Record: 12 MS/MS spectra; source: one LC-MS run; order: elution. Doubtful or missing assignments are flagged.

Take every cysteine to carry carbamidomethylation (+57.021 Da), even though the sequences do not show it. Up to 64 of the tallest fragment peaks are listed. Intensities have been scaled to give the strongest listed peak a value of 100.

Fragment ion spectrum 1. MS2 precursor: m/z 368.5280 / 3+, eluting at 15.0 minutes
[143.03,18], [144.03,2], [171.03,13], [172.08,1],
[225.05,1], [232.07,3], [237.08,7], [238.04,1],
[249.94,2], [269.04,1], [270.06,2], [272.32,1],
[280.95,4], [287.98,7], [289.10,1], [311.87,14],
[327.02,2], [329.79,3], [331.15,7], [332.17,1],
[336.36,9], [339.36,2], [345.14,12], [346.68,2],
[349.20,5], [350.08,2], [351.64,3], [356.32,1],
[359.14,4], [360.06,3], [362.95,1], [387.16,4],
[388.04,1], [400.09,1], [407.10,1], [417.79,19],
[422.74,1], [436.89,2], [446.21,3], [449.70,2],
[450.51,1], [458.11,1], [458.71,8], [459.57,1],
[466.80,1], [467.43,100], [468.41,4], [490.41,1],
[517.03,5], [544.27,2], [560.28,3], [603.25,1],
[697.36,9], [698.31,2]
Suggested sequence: unknown
Observed mass: 1102.562 Da

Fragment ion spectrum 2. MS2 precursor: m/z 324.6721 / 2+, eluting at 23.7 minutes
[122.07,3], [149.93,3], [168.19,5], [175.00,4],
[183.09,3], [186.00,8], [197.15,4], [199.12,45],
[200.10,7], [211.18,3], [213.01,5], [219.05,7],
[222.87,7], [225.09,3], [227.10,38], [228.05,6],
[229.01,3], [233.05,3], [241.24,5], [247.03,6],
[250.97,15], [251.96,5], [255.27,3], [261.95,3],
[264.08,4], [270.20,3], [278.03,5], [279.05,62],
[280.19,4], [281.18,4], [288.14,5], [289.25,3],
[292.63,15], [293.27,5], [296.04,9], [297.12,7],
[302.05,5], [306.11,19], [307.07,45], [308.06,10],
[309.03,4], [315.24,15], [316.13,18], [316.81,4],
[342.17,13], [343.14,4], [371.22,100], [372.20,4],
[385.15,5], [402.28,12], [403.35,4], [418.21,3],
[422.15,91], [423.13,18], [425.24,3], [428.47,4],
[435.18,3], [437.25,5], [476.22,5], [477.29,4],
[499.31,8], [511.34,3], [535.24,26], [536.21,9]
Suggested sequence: not identified
Observed mass: 647.330 Da

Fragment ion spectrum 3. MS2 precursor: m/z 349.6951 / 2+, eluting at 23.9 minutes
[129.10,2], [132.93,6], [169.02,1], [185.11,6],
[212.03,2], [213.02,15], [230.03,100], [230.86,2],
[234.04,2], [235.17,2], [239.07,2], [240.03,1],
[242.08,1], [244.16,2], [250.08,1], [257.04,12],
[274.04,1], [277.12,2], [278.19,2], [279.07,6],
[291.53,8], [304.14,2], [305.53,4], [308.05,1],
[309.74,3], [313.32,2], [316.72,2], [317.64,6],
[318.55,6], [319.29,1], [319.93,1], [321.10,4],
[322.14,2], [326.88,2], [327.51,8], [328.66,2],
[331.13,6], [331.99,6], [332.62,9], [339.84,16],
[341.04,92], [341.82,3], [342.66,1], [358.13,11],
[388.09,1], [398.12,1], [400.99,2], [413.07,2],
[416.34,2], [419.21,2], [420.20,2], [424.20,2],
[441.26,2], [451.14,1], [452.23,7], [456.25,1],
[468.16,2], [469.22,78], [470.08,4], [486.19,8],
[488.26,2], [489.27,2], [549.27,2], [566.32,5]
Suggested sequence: unknown
Observed mass: 697.376 Da

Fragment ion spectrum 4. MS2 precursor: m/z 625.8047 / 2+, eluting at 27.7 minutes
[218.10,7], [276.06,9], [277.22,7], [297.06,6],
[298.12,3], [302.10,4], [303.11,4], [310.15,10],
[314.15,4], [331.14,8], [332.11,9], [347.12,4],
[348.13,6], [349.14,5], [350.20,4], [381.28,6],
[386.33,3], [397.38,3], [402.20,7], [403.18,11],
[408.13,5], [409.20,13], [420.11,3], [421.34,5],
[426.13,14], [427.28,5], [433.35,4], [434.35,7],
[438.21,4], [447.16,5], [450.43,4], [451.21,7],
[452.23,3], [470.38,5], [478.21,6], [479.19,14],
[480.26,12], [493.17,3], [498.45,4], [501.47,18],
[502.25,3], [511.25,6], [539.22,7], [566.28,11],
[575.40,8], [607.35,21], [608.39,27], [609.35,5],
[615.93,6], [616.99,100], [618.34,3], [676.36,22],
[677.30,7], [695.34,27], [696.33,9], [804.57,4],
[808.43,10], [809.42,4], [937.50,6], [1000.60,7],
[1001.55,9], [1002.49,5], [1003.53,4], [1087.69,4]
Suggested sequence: QGQEIEQQYK
How sure: 0.95
Other candidates: none
Observed mass: 1249.595 Da
Ion assignments: 310.15 [y2], 438.21 [y3], 566.28 [y4], 695.34 [y5], 808.43 [y6], 937.50 [y7], 314.15 [b3], 297.06 [b3-NH3], 426.13 [b4-NH3], 539.22 [b5-NH3], 616.99 [parent-H2O(2+)], 427.28 [b4-NH3 iso1], 696.33 [y5 iso1], 809.42 [y6 iso1]

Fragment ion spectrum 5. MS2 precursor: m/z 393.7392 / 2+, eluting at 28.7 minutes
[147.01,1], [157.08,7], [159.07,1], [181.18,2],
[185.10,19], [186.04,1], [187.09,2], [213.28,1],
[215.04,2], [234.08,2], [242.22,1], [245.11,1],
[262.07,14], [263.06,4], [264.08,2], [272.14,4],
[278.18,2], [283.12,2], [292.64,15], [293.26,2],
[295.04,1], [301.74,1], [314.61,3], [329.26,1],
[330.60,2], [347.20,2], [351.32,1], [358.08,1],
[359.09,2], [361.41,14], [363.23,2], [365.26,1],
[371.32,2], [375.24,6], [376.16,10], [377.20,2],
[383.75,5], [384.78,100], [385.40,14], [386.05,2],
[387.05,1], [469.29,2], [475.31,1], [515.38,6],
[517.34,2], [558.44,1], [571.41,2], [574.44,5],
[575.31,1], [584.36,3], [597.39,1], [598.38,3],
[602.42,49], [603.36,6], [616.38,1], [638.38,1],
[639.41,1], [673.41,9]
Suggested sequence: no confident match
Observed mass: 785.464 Da

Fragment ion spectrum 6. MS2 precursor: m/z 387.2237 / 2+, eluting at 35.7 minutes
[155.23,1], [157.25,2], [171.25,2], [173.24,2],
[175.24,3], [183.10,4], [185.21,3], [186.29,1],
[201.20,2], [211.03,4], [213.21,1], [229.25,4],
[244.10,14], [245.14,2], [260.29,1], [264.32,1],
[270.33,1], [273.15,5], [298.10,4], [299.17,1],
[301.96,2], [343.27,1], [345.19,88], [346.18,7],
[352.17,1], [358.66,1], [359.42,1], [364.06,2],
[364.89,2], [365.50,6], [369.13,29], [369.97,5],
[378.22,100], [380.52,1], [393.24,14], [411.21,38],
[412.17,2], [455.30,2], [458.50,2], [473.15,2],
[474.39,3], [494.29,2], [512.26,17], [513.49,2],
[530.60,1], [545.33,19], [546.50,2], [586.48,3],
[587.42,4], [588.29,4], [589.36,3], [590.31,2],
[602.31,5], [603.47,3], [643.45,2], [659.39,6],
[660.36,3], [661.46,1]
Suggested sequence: EVSLTPK
How sure: 0.70
Other candidates: none
Observed mass: 772.433 Da
Ion assignments: 244.10 [y2], 345.19 [y3], 545.33 [y5], 229.25 [b2], 211.03 [b2-H2O], 298.10 [b3-H2O], 411.21 [b4-H2O], 512.26 [b5-H2O], 201.20 [a2], 378.22 [parent-H2O(2+)], 412.17 [b4-H2O iso1], 546.50 [y5 iso1]

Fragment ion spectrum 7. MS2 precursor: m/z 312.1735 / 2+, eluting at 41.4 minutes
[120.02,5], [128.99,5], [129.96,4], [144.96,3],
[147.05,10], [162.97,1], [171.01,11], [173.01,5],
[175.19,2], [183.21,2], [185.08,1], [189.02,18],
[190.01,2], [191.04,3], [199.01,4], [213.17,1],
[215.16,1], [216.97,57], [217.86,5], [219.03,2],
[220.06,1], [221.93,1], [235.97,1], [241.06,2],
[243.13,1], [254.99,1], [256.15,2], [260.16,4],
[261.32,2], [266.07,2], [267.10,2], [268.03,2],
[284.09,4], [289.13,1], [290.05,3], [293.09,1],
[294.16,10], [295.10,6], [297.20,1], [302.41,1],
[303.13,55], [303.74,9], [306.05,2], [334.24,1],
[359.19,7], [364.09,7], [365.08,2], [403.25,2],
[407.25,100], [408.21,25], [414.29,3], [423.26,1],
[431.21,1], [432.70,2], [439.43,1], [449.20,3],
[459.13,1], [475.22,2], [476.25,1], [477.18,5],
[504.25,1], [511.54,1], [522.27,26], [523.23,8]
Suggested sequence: no confident match
Observed mass: 622.332 Da

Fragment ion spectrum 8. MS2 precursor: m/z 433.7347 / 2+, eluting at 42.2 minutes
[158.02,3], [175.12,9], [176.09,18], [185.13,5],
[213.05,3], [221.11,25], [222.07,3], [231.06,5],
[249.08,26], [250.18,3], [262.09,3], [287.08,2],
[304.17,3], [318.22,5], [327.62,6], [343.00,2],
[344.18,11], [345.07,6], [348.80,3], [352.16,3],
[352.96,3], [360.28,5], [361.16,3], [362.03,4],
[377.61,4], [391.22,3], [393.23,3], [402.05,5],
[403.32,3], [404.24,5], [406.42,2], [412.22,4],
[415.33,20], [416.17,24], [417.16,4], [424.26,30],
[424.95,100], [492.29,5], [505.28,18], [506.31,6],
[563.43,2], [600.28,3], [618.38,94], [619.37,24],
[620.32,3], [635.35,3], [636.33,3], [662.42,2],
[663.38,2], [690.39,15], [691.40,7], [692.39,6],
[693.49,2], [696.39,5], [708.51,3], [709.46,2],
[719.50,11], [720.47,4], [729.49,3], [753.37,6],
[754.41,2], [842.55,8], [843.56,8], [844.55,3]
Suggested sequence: FTLTQEK
How sure: 0.85
Other candidates: none
Observed mass: 865.455 Da
Ion assignments: 404.24 [y3], 505.28 [y4], 618.38 [y5], 719.50 [y6], 249.08 [b2], 600.28 [y5-H2O], 231.06 [b2-H2O], 344.18 [b3-H2O], 221.11 [a2], 424.95 [parent-H2O(2+)], 506.31 [y4 iso1], 619.37 [y5 iso1]

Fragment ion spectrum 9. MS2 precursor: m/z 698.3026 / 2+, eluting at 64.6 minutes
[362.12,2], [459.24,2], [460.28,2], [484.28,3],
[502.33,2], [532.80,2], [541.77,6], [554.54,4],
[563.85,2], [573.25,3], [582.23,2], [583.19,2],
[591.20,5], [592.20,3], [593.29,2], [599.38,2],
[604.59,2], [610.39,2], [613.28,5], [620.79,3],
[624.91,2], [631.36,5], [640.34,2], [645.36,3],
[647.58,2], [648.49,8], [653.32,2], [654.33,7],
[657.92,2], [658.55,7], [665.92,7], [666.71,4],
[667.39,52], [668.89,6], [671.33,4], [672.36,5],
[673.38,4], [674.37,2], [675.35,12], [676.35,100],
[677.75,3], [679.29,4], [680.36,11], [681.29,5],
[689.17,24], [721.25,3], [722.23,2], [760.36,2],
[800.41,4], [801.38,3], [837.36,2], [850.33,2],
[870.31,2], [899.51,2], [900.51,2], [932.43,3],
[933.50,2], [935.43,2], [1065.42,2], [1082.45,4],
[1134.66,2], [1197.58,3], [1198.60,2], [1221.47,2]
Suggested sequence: unidentified
Observed mass: 1394.591 Da

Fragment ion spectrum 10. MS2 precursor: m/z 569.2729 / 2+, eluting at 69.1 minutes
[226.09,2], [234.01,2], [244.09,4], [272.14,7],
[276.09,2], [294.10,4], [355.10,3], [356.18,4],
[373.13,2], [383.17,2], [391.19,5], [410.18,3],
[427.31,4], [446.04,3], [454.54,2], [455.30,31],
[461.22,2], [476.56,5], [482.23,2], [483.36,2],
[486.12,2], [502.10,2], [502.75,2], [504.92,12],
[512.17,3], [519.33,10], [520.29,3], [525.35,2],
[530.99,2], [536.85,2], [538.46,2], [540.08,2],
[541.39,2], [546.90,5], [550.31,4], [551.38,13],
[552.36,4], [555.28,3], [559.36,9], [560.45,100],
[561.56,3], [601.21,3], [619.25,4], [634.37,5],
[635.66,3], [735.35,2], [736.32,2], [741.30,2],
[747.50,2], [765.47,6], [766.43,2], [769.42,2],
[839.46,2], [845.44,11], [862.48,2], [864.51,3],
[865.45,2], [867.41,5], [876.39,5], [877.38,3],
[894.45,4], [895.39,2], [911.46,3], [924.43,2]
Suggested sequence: EGWMDKFPK
How sure: 0.99
Other candidates: none
Observed mass: 1136.531 Da
Ion assignments: 244.09 [y2], 391.19 [y3], 519.33 [y4], 634.37 [y5], 765.47 [y6], 504.92 [y8(2+)], 373.13 [b3], 619.25 [b5], 894.45 [b7], 355.10 [b3-H2O], 486.12 [b4-H2O], 601.21 [b5-H2O], 876.39 [b7-H2O], 560.45 [parent-H2O(2+)], 520.29 [y4 iso1], 766.43 [y6 iso1], 895.39 [b7 iso1]

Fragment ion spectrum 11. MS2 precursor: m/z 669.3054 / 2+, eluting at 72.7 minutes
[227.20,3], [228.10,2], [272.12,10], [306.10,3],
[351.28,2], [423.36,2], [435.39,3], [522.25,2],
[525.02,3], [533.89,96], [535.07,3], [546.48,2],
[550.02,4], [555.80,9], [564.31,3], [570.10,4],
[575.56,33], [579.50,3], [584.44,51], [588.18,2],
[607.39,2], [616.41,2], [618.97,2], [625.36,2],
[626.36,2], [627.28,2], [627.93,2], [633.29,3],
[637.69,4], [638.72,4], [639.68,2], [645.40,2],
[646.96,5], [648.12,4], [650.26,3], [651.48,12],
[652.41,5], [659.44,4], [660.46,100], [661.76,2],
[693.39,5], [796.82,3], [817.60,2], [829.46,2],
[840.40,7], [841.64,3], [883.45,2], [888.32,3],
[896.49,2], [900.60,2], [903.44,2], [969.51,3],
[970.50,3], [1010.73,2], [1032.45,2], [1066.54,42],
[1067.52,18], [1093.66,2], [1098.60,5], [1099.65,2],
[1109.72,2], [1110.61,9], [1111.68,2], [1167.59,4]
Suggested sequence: GLTPEFEEEMR
How sure: 0.99
Other candidates: none
Observed mass: 1336.596 Da
Ion assignments: 306.10 [y2], 435.39 [y3], 564.31 [y4], 693.39 [y5], 840.40 [y6], 969.51 [y7], 1066.54 [y8], 533.89 [y8(2+)], 1167.59 [y9], 584.44 [y9(2+)], 272.12 [b3], 645.40 [b6], 575.56 [y9-H2O(2+)], 351.28 [b4-H2O], 660.46 [parent-H2O(2+)], 1067.52 [y8 iso1]

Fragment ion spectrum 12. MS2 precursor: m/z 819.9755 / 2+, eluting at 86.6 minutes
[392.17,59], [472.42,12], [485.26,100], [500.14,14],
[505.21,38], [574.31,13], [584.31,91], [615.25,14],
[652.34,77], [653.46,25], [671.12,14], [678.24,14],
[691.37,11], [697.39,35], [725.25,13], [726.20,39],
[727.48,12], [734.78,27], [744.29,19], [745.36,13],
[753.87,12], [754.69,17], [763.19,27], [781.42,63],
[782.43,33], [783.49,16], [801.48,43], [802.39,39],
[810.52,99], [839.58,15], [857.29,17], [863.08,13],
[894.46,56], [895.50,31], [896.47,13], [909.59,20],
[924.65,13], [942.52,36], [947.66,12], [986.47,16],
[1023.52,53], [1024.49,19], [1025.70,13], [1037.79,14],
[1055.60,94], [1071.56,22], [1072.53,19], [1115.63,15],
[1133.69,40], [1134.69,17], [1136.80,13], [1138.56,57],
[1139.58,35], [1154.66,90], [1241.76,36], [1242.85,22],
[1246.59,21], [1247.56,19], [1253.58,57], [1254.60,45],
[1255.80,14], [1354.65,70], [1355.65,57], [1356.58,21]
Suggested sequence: LAETSEVVLLVPNVR
How sure: 0.98
Other candidates: none
Observed mass: 1637.936 Da
Ion assignments: 485.26 [y4], 584.31 [y5], 697.39 [y6], 810.52 [y7], 909.59 [y8], 942.52 [b9], 1055.60 [b10], 1154.66 [b11]

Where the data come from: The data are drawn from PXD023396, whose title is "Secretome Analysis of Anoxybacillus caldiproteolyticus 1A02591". Species sampled: Thermaerobacillus caldiproteolyticus. Sample details: strain: 1A02591; material: culture supernatant (secretome); medium: casein medium (0.3% casein, 0.2% yeast extract, artificial seawater, pH 7.5); time: 12 h growth at 55°C; extract: TCA/acetone precipitated proteins, trypsin digest; genome: JAEILW000000000. The sample was digested using trypsin. The instrument was LTQ Orbitrap Elite, and the fragmentation method was CID. Fragment tolerance: 0.5 m/z.